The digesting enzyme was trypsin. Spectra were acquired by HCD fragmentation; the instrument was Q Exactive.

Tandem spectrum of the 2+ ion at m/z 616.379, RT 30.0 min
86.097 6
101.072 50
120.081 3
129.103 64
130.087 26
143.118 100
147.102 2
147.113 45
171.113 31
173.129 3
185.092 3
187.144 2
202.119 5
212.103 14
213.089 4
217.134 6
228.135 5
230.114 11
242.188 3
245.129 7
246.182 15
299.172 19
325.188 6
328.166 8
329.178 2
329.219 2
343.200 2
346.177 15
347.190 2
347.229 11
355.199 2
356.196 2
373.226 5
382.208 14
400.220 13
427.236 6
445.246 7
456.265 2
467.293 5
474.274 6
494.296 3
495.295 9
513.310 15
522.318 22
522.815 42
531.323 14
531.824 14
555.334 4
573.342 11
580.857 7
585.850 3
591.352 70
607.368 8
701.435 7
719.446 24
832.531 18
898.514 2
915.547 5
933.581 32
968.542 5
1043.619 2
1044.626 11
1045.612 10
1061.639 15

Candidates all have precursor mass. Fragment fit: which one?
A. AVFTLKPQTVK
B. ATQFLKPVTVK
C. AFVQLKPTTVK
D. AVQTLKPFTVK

Candidate D, AVQTLKPFTVK.

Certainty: 99%
Explained peaks: 86.097 -> immonium L/I, 101.072 -> immonium Q, 120.081 -> immonium F, 129.103 -> y1-H2O+, 130.087 -> y1-NH3+, 143.118 -> a2+, 147.113 -> y1+, 171.113 -> b2+, 202.119 -> internal QT-CO, 212.103 -> internal QT-H2O, 217.134 -> internal PF-CO, 228.135 -> internal VQ, 230.114 -> internal QT, 242.188 -> internal LK, 245.129 -> internal PF, 246.182 -> y2+, 299.172 -> b3+, 325.188 -> internal QTL-H2O, 328.166 -> internal PFT-H2O, 329.219 -> y3-H2O+, 343.200 -> internal QTL, 346.177 -> internal PFT, 347.229 -> y3+, 373.226 -> internal KPF, 382.208 -> b4-H2O+, 400.220 -> b4+, 445.246 -> internal PFTV, 467.293 -> y8++, 474.274 -> internal KPFT, 494.296 -> y4+, 495.295 -> b5-H2O+, 513.310 -> b5+, 522.318 -> y9-H2O++, 522.815 -> y9-NH3++, 531.323 -> y9++, 531.824 -> y9++ isotope, 573.342 -> y5-H2O+, 580.857 -> y10++, 591.352 -> y5+, 607.368 -> prec-H2O++, 701.435 -> y6-H2O+, 719.446 -> y6+, 832.531 -> y7+, 933.581 -> y8+, 1043.619 -> y9-H2O+, 1061.639 -> y9+